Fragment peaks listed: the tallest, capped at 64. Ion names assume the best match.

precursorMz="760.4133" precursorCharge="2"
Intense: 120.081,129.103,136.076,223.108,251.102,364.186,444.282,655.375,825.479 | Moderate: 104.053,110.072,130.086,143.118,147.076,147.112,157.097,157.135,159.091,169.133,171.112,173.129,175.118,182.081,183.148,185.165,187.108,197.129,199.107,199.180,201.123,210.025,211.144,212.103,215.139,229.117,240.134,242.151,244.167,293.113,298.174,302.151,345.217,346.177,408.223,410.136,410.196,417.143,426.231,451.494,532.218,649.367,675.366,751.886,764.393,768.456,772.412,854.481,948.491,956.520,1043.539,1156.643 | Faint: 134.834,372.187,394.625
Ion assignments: 147.112 [y_1], 444.282 [y_4], 655.375 [y_6], 768.456 [y_7], 825.479 [y_8], 956.520 [y_9], 1156.643 [y_11], 251.102 [b_2], 364.186 [b_3], 129.103 [y_1-H2O], 130.086 [y_1-NH3], 346.177 [b_3-H2O], 223.108 [a_2], 143.118 [int GI-CO], 169.133 [int PV-CO], 171.112 [int GI], 173.129 [int LS-CO], 183.148 [int IP-CO], 197.129 [int PV], 201.123 [int LS], 211.144 [int IP], 212.103 [int PN], 298.174 [int PVT], 302.151 [int MGI], 408.223 [int PNPV], 104.053 [imm(M)], 136.076 [imm(Y)]
Top candidate: SYLLSMGIPNPVTK
Match probability: 0.99
Modifications: none | Monoisotopic mass: 1518.8116 Da | Precursor mass error: +0.3 ppm | Share of listed intensity explained: 58% | Backbone bonds with an ion: 8 of 13

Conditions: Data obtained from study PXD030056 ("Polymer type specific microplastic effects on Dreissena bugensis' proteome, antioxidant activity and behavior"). Species sampled: Dreissena rostriformis bugensis. Experimental condition: material: digestive gland. Digestion: trypsin. The instrument in this experiment was Q Exactive HF-X.